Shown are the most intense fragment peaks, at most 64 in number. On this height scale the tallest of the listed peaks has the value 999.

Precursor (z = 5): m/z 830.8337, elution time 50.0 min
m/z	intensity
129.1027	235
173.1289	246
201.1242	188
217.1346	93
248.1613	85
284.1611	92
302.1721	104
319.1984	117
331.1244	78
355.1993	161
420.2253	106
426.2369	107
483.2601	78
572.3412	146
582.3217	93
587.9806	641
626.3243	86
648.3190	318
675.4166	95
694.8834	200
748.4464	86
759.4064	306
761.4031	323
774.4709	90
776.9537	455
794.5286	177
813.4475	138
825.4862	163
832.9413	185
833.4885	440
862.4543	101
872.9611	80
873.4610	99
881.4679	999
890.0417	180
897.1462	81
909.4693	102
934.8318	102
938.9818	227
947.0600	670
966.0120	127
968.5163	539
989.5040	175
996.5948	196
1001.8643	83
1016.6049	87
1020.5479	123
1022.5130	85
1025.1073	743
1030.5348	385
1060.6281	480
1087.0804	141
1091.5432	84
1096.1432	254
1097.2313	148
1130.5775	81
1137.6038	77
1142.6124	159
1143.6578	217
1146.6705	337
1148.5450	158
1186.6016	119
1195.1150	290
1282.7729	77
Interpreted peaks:
248.1613	y2 +TK
319.1984	y3 +A
774.4709	y7
572.3412	y11^2+
694.8834	y13^2+ +NM
759.4064	y14^2+ +E
832.9413	y15^2+ +F
881.4679	y16^2+ +P
587.9806	y16^3+
938.9818	y17^2+ +D
626.3243	y17^3+
989.5040	y18^2+ +T
873.4610	y23^3+
897.1462	y24^3+ +A
934.8318	y25^3+ +I
968.5163	y26^3+ +T
1020.5479	y28^3+ +GV
1130.5775	y31^3+ +TND
420.2253	b4
648.3190	b6 +PM
761.4031	b7 +I
862.4543	b8 +T
1148.5450	b11 +NDG
909.4693	b17^2+
966.0120	b18^2+ +I
1030.5348	b19^2+ +E
1087.0804	b20^2+ +L
1137.6038	b21^2+ +T
1195.1150	b22^2+ +D
129.1027	y1-H2O
302.1721	y3-NH3
201.1242	y4-NH3^2+
872.9611	y16-NH3^2+
1186.6016	b22-NH3^2+
331.1244	int(TND)
Proposed peptide: KFGSPMITNDGVTIAREIELTDPFENMGAQLVKEVATK
Match confidence: 99%
Modified residues: none; Theoretical neutral mass: 4149.1126 Da; Error: +4.7 ppm; From protein: Chaperonin GroEL (groEL, A0A1M6E6S5); Location: 43-80; Neutral mass: 4149.132 Da; Residues the ladder does not order: K1-S4, P5-M6, N9-D10, R16-E17, N26-M27, G28-L31, V32-V35, T37-K38

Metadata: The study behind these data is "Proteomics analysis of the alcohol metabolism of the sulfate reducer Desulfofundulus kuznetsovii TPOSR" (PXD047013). Sample organism: Desulfofundulus sp. TPOSR. Experimental condition: strain: TPOSR (DSM 110707); genome: GCF_011393055.1; material: cells; treatment: lactate (20 mM) as electron donor; time: mid-exponential phase. The proteins had been digested by trypsin. Data were collected with HCD fragmentation on Orbitrap Exploris 480.